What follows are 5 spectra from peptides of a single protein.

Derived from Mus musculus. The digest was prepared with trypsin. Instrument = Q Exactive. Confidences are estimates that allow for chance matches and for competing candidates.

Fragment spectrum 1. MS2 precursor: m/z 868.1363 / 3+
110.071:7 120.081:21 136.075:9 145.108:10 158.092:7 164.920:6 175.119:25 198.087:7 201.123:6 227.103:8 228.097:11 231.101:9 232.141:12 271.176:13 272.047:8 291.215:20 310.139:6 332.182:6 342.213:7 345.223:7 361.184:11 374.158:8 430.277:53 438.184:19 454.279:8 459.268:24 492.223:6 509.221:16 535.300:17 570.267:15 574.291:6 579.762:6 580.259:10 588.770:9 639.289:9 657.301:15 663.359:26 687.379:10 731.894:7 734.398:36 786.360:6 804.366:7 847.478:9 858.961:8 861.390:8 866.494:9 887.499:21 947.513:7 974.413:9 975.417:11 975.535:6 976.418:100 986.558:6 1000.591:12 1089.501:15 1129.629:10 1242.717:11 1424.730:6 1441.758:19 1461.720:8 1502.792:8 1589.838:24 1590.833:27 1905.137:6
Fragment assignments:
y(1) +R 175.12
y(3) +GL 345.22
y(4) +N 459.27
y(5) +D 574.29
y(6) +L 687.38
y(8) +SI 887.50
y(9) +V 986.56
y(13) 1441.76
b(4) 535.30
b(5) +Q 663.36
b(6) +A 734.40
b(7) +L 847.48
b(8) +Q 975.54
y(1)-NH3 158.09
y(2)-NH3 271.18
y(13)-NH3 1424.73
immonium F 120.08
intact tag 145.11
Top hit: [+144.1021]-ATFAQALQSVPETQVSILDNGLR
ID confidence: 0.99

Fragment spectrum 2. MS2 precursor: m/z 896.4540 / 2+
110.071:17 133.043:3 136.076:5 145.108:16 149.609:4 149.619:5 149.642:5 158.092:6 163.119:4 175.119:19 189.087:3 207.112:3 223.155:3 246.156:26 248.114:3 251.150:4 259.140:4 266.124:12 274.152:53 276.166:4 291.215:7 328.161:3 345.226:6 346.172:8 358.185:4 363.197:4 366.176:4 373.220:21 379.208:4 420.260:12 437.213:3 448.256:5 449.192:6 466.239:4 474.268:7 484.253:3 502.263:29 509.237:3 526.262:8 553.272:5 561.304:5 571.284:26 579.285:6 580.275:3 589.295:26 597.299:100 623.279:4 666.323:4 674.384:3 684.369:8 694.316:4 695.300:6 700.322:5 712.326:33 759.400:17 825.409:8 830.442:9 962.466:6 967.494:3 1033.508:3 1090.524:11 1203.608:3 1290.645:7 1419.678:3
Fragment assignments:
y(1) +R 175.12
y(2) +T 276.17
y(3) +S 363.20
y(4) +Y 526.26
y(5) +A 597.30
y(6) +N[+0.9840] 712.33
y(7) +L 825.41
y(8) +H 962.47
y(9) +A 1033.51
y(10) +G 1090.52
y(11) +I 1203.61
y(12) +S 1290.65
y(13) +E 1419.68
b(1) +[+144.1021]-E 274.15
b(2) +V 373.22
b(3) +E 502.26
b(4) +S 589.30
b(6) +IG 759.40
b(7) +A 830.44
b(8) +H 967.49
b(8)(2+) 484.25
y(1)-NH3 158.09
y(2)-NH3 259.14
y(3)-NH3 346.17
y(4)-NH3 509.24
y(5)-H2O 579.29
y(5)-NH3 580.28
y(6)-H2O 694.32
y(6)-NH3 695.30
b(4)-H2O 571.28
b(5)-H2O 684.37
a(1) 246.16
a(2) 345.23
a(3) 474.27
a(4) 561.30
int ST 189.09
int HL-CO 223.16
int HL 251.15
int GAH 266.12
int HLN[+0.9840] 366.18
int IGAH 379.21
int AHLN[+0.9840] 437.21
immonium H 110.07
immonium Y 136.08
intact tag 145.11
Top hit: [+144.1021]-EVESIGAHLN[+0.9840]AYSTR
ID confidence: 0.99

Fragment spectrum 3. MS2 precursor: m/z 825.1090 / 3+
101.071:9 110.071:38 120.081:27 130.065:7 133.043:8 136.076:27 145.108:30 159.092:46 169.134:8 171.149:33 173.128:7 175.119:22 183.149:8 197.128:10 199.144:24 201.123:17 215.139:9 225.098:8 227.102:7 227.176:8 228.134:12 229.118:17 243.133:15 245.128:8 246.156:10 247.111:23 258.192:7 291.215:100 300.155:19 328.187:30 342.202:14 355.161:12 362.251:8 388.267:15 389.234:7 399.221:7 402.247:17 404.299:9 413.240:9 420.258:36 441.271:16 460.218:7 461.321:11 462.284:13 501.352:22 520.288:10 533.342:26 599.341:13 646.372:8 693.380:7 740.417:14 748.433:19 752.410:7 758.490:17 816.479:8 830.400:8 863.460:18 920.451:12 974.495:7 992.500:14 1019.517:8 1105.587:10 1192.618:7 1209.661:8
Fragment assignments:
y(1) +K[+144.1021] 291.22
y(2) +E 420.26
y(3) +I 533.34
y(5) +SQ 748.43
y(6) +D 863.46
y(7) +E 992.50
y(8) +L 1105.59
y(9) +S 1192.62
b(2) +VV 199.14
b(3) +E 328.19
b(4) +L 441.27
b(7) +LAD 740.42
y(2)-H2O 402.25
y(7)-H2O 974.50
a(2) 171.15
int LAD 300.16
int VEL 342.20
int ADIV 399.22
int LLAD 413.24
immonium Q 101.07
intact tag 145.11
Top hit: VVELLADIVQNSSLEDSQIEK[+144.1021]
ID confidence: 0.99

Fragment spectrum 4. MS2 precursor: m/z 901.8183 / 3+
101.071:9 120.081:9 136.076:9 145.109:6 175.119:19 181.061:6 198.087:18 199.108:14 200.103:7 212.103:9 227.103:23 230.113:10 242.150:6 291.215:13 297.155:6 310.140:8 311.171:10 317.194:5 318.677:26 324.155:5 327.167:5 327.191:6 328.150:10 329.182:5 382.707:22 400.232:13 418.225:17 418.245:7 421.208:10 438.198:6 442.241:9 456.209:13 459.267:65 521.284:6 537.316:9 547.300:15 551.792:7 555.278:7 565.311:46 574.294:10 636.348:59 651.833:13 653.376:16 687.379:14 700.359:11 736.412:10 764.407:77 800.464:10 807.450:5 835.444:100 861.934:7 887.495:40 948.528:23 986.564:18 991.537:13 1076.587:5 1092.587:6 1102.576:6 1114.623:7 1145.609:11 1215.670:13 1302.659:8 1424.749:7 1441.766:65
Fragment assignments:
y(1) +R 175.12
y(4) +NGL 459.27
y(5) +D 574.29
y(6) +L 687.38
y(7) +I 800.46
y(8) +S 887.50
y(9) +V 986.56
y(10) +Q 1114.62
y(11) +T 1215.67
y(13) +PE 1441.77
b(2) +[+144.1021]-TA 317.19
b(3) +T 418.25
b(4) +F 565.31
b(5) +A 636.35
b(6) +Q 764.41
b(7) +A 835.44
b(8) +L 948.53
b(9) +Q 1076.59
y(4)-NH3 442.24
y(13)-NH3 1424.75
b(3)-H2O 400.23
b(4)-H2O 547.30
b(10)-H2O 1145.61
a(4) 537.32
a(6) 736.41
a(7) 807.45
int PE-CO 199.11
int AQ 200.10
int TQ-H2O 212.10
int PE 227.10
int TQ 230.11
int LQ 242.15
int PET-H2O 310.14
int LQS-H2O 311.17
int PET 328.15
int LQS 329.18
int PETQ 456.21
int PETQV 555.28
immonium Q 101.07
immonium F 120.08
intact tag 145.11
Top hit: [+144.1021]-TATFAQALQSVPETQVSILDNGLR
ID confidence: 0.99

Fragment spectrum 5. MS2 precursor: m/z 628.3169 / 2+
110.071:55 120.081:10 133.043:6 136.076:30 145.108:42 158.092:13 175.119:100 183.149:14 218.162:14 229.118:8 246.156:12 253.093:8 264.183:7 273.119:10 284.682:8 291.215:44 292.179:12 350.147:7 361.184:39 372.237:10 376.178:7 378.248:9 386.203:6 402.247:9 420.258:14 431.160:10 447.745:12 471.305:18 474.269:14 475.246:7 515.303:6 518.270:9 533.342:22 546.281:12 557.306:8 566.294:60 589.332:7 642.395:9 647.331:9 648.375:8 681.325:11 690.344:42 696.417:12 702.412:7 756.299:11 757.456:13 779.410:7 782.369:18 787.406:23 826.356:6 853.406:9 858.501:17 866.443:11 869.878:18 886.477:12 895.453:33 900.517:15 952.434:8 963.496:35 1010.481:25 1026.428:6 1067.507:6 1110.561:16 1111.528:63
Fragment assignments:
y(1) +R 175.12
y(4) +YLN[+0.9840] 566.29
y(5) +D 681.33
y(6) +T 782.37
y(7) +L 895.45
y(8) +D 1010.48
b(1) +[+144.1021]-T 246.16
b(2) +D 361.18
b(3) +L 474.27
b(5) +TD 690.34
b(6) +Y 853.41
y(1)-NH3 158.09
y(2)-NH3 273.12
y(3)-NH3 386.20
b(4)-H2O 557.31
a(1) 218.16
immonium Y 136.08
intact tag 145.11
Top hit: [+144.1021]-TDLTDYLN[+0.9840]R
ID confidence: 0.99

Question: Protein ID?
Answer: Cytochrome b-c1 complex subunit 1, mitochondrial (Uqcrc1, Q9CZ13).

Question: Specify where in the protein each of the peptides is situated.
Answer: TATFAQALQSVPETQVSILDNGLR (35-58), ATFAQALQSVPETQVSILDNGLR (36-58), EVESIGAHLNAYSTR (112-126), VVELLADIVQNSSLEDSQIEK (143-163), TDLTDYLNR (214-222).

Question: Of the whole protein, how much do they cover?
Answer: 69 of 480 residues covered (14%).